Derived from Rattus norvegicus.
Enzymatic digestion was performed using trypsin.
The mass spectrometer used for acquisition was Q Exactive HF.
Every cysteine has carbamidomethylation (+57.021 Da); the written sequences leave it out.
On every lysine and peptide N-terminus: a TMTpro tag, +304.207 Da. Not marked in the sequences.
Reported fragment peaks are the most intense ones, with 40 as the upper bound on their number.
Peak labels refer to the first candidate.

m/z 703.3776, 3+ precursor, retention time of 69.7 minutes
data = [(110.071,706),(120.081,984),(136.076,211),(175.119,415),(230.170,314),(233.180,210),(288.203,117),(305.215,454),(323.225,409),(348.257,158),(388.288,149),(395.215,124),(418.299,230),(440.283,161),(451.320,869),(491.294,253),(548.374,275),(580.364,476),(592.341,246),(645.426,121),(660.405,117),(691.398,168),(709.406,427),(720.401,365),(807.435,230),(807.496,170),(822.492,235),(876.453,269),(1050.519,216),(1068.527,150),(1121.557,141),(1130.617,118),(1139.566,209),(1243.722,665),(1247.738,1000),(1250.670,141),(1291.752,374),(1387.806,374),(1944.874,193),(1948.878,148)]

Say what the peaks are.
120.081 -> immonium F | 451.320 -> y1 | 580.364 -> y2 | 305.215 -> whole tag | 709.406 -> y3 | 720.401 -> b3 | 876.453 -> b5-H2O | 491.294 -> b1 | 592.341 -> b2 | 822.492 -> y4 | 807.435 -> b4 | 1050.519 -> b7-H2O | 1139.566 -> b8 | 691.398 -> y3-H2O | 1068.527 -> b7 | 1121.557 -> b8-H2O

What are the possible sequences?
WTQSSSSAFLEEK
Confidence in the match: firm, 99%
Lower-ranked matches: none in contention